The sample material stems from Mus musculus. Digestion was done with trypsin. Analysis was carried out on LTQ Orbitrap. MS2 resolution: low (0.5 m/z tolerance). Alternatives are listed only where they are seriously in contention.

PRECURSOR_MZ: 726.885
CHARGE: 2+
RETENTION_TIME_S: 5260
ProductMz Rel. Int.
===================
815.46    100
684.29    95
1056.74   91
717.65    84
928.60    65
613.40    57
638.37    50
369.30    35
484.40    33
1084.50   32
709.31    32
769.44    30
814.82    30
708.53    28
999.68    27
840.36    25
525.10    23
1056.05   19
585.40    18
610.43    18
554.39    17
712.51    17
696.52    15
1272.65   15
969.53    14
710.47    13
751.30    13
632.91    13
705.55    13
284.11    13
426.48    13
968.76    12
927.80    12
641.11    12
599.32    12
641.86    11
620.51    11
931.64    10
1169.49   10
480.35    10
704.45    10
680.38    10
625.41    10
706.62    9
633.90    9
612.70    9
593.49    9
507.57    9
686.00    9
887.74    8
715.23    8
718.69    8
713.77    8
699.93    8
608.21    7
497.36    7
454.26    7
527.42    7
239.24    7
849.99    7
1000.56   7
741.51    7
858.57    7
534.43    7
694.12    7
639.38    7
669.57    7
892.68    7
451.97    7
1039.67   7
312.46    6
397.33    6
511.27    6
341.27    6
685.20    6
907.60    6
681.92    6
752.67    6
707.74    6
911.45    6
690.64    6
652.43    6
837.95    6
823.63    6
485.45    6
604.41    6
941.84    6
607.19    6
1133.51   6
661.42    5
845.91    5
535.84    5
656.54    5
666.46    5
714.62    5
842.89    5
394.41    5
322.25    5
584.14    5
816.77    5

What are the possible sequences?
{"LGLLGALMAEDGMR[+6.0201]": 0.99}

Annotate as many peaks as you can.
284.11 [b3] | 369.30 [y3] | 397.33 [b4] | 454.26 [b5] | 484.40 [y4] | 485.45 [y4 isotope] | 497.36 [a6] | 525.10 [b6] | 585.40 [y11(2+)] | 613.40 [y5] | 620.51 [b7-H2O] | 638.37 [b7] | 639.38 [b7 isotope] | 641.86 [y12(2+)] | 684.29 [y6] | 685.20 [y6 isotope] | 717.65 [prec-H2O(2+)] | 741.51 [a8] | 751.30 [b8-H2O] | 769.44 [b8] | 815.46 [y7] | 840.36 [b9] | 911.45 [y8-NH3] | 928.60 [y8] | 969.53 [b10] | 999.68 [y9] | 1000.56 [y9 isotope] | 1056.74 [y10] | 1084.50 [b11] | 1169.49 [y11] | 1272.65 [b13]

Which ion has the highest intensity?
Peak at m/z 815.46, assigned y7: the last 7 residues (MAEDGMR), charge 1+.